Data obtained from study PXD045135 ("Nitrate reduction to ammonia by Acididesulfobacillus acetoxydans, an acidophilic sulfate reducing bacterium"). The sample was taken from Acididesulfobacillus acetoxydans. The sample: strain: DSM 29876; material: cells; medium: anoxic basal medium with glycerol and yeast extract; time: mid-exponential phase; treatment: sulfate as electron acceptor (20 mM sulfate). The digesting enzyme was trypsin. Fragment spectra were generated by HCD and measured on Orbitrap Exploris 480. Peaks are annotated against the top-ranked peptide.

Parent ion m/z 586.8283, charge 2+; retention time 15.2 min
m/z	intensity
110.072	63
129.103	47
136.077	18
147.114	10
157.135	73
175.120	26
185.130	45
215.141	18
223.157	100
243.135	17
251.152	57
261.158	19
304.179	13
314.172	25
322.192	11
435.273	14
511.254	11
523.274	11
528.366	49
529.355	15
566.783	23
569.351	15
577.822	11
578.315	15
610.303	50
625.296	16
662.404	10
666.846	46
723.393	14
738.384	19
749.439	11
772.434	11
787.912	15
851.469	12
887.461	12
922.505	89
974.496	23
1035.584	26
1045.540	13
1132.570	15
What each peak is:
y1 147.11
y2 261.16
y4 511.25
y5 625.30
y6 738.38
y7 851.47
y8 922.51
y9 1035.58
b2 251.15
b3 322.19
b4 435.27
b6 662.40
b7 749.44
y1-H2O 129.10
b3-H2O 304.18
a2 223.16
prec-H2O^2 577.82
prec-NH3^2 578.32
Imm-H 110.07
Imm-Y 136.08
Likeliest peptide: HIAILNSYNK, probability 0.99
PTMs: none
Matched intensity: 53%
Bond coverage: 9 of 9
Organism: Acididesulfobacillus acetoxydans
Residues the ladder does not order: none
Probable second peptide in the scan: AIEILSSASDEDPKKR (3+), giving y1 175.12, b2 185.13, b3 314.17, y4 528.37, y6 772.43, y7 887.46, y8 974.50, y9 1045.54, y10 1132.57